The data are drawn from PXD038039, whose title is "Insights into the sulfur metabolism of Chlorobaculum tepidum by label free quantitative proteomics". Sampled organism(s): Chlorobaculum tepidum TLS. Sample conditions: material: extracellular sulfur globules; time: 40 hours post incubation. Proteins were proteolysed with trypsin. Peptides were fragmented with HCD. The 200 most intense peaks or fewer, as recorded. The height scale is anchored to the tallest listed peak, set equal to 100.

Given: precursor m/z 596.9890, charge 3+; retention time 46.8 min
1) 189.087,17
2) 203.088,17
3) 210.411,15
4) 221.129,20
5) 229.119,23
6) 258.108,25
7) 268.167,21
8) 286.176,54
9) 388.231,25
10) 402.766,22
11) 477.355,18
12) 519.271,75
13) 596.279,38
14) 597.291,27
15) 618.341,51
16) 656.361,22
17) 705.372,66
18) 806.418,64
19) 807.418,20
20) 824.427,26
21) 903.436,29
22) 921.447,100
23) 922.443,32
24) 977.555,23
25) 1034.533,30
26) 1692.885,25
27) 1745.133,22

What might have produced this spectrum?
TALLAGEVIDTSVMNVR, 99%

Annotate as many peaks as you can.
189.087 internal-TS, 229.119 internal-EV, 258.108 internal-AGE, 268.167 b3-H2O+, 286.176 b3+, 388.231 y3+, 519.271 y4+, 618.341 y5+, 656.361 b7+, 705.372 y6+, 806.418 y7+, 807.418 y7+ 13C, 903.436 y8-H2O+, 921.447 y8+, 922.443 y8+ 13C, 1034.533 y9+

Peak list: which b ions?
b3 and b7.

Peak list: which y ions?
y3, y4, y5, y6, y7, y8 and y9.